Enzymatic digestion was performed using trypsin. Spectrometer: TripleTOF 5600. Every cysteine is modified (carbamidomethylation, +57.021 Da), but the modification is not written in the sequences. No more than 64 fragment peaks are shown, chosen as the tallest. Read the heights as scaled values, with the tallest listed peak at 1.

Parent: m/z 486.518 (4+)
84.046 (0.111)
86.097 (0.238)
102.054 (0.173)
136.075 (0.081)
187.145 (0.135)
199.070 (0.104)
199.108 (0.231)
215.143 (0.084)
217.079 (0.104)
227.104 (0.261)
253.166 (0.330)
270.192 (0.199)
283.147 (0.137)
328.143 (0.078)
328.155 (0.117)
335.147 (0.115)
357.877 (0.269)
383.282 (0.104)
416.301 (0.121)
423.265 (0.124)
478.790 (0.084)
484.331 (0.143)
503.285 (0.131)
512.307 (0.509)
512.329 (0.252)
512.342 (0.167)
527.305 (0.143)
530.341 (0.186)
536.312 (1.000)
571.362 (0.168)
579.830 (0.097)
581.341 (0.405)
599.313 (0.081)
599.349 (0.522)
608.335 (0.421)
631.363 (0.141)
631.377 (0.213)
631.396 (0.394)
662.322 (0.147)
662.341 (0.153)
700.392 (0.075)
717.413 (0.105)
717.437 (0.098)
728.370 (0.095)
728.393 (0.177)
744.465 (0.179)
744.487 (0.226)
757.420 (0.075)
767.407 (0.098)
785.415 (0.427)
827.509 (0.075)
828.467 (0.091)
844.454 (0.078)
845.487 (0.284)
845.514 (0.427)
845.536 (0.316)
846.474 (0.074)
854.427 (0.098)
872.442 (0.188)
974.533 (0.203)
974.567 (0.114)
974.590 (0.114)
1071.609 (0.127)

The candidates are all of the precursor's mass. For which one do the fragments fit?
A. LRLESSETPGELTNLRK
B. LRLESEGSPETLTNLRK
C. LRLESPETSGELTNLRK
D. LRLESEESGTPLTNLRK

B. Counting the matched b and y ions gives 8 for A, 19 for B, 8 for C and 10 for D.

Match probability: 0.99
Peaks accounted for: {"416.301": "y3", "530.341": "y4", "631.396": "y5", "744.465": "y6", "845.514": "y7", "423.265": "y7^2", "974.567": "y8", "1071.609": "y9", "536.312": "y9^2", "357.877": "y9^3", "579.830": "y10^2", "608.335": "y11^2", "270.192": "b2", "383.282": "b3", "512.329": "b4", "599.349": "b5", "728.393": "b6", "785.415": "b7", "872.442": "b8", "827.509": "y7-H2O", "527.305": "y9-H2O^2", "253.166": "b2-NH3", "581.341": "b5-H2O", "767.407": "b7-H2O", "854.427": "b8-H2O", "757.420": "a7", "844.454": "a8", "199.108": "int PE-CO", "227.104": "int PE", "86.097": "immonium L/I", "102.054": "immonium E"}